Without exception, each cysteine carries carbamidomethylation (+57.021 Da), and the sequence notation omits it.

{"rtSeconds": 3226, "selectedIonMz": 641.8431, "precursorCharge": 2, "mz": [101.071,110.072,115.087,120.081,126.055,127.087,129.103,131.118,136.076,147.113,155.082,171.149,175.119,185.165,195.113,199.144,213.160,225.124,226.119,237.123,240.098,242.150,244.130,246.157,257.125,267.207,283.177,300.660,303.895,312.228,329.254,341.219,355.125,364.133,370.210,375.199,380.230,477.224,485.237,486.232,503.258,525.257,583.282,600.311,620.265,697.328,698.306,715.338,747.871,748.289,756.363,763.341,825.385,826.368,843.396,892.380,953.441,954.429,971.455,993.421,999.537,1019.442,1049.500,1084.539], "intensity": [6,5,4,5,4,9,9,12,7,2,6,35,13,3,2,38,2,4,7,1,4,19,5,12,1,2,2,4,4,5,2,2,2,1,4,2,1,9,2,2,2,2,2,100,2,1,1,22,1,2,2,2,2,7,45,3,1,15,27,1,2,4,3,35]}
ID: VVLQQDPQQ[+0.9840]AR (0.95)
PTMs: deamidation on Q9
Matched intensity: 78%
Bond coverage: 9 of 10
Protein's organism: Homo sapiens
Neutral mass: 1281.672 Da
Residues whose order the peaks leave open: none
Ion assignments:
- 101.071: imm Q
- 171.149: a(2)
- 175.119: y(1)
- 185.165: internal-VL-CO
- 199.144: b(2)
- 213.160: internal-VL
- 226.119: internal-PQ
- 242.150: internal-LQ
- 246.157: y(2)
- 257.125: internal-QQ
- 300.660: y(5) 2+
- 312.228: b(3)
- 341.219: internal-VLQ
- 370.210: internal-LQQ
- 375.199: y(3)
- 477.224: y(8)-H2O 2+
- 485.237: internal-LQQD
- 486.232: y(8) 2+
- 503.258: y(4)
- 583.282: y(5)-NH3
- 600.311: y(5)
- 697.328: y(6)-H2O
- 698.306: y(6)-NH3
- 715.338: y(6)
- 825.385: y(7)-H2O
- 826.368: y(7)-NH3
- 843.396: y(7)
- 953.441: y(8)-H2O
- 954.429: y(8)-NH3
- 971.455: y(8)
- 1084.539: y(9)

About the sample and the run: The biological material was derived from Homo sapiens. The protein sample was treated with trypsin for digestion. Fragmentation | HCD.